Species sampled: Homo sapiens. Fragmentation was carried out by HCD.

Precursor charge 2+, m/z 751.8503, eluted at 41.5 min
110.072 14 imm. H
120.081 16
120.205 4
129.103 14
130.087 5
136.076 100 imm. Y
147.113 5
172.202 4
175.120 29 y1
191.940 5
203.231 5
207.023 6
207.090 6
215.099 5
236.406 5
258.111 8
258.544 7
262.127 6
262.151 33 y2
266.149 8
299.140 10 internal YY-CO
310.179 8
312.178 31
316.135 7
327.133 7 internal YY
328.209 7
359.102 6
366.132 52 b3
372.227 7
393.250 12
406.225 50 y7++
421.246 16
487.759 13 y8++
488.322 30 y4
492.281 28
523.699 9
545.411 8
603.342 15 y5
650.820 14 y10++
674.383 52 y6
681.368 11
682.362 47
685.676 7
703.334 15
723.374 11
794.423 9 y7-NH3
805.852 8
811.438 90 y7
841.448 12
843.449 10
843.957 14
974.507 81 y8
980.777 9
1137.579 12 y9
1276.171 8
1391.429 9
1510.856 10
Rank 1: SDYYYHADLLSR 0.99
Modifications: none | Chemical formula: C68H95N17O22 | Calculated monoisotopic mass: 1501.6838 Da | Cleavages seen: 9 of 11 | Neutral mass: 1501.686 Da